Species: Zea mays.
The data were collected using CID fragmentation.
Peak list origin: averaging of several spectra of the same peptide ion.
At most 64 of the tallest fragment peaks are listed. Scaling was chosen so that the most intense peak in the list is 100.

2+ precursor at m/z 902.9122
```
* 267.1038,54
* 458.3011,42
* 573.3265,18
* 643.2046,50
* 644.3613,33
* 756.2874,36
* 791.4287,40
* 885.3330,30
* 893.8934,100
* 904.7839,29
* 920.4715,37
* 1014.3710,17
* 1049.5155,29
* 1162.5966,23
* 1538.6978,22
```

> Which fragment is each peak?
267.1038 is b2, 458.3011 is y4, 573.3265 is y5, 643.2046 is b5, 644.3613 is y6, 756.2874 is b6, 791.4287 is y7, 885.3330 is b7, 893.8934 is parent-H2O++, 920.4715 is y8, 1014.3710 is b8, 1049.5155 is y9, 1162.5966 is y10, 1538.6978 is y13

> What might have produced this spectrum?
HETC[Carbamidomethyl]DLEEFADLLGR
Confidence: confident, 99%

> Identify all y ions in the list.
y4, y5, y6, y7, y8, y9, y10 and y13.

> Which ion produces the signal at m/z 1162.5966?
The annotation at m/z 1162.5966 is y10, which stands for the last 10 residues (LEEFADLLGR), charge 1+.

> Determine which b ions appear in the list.
b2, b5, b6, b7 and b8.

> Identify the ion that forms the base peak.
The signal at m/z 893.8934 is annotated parent-H2O++: the whole peptide after loss of water.